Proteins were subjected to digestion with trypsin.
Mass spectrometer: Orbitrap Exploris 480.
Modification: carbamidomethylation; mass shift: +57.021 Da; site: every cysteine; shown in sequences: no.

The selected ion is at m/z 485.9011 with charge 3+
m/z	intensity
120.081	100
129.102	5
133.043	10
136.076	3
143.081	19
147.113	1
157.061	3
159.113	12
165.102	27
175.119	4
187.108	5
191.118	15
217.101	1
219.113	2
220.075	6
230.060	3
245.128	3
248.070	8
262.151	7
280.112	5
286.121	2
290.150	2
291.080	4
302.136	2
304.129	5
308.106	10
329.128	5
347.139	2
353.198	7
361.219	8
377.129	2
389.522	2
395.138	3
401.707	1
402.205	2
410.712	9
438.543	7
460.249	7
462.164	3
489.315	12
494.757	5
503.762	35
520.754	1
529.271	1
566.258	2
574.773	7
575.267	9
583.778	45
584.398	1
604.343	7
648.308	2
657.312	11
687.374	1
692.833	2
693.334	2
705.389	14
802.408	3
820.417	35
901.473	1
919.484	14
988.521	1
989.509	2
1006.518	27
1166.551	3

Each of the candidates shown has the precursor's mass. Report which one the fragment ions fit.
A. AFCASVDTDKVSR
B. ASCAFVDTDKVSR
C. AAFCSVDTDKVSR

The answer is C.

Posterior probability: 0.99
Fragment assignments: [(120.081, "imm(F)"), (133.043, "imm(C(cam))"), (143.081, "b2"), (159.113, "internal SV-CO"), (175.119, "y1"), (187.108, "internal SV"), (191.118, "internal AF-CO"), (219.113, "internal AF"), (220.075, "internal CS-CO"), (230.060, "internal CS-H2O"), (248.070, "internal CS"), (262.151, "y2"), (280.112, "internal FC-CO"), (290.150, "b3"), (302.136, "internal SVD"), (308.106, "internal FC"), (329.128, "internal CSV-H2O"), (347.139, "internal CSV"), (353.198, "y6^2"), (361.219, "y3"), (377.129, "internal FCS-H2O"), (389.522, "y10^3"), (395.138, "internal FCS"), (401.707, "y7-H2O^2"), (410.712, "y7^2"), (438.543, "y11^3"), (460.249, "y8^2"), (462.164, "internal CSVD"), (489.315, "y4"), (494.757, "y9-H2O^2"), (503.762, "y9^2"), (574.773, "y10-H2O^2"), (575.267, "y10-NH3^2"), (583.778, "y10^2"), (604.343, "y5"), (648.308, "y11-H2O^2"), (657.312, "y11^2"), (687.374, "y6-H2O"), (692.833, "y12^2"), (693.334, "y12^2 isotope"), (705.389, "y6"), (802.408, "y7-H2O"), (820.417, "y7"), (901.473, "y8-H2O"), (919.484, "y8"), (1006.518, "y9"), (1166.551, "y10")]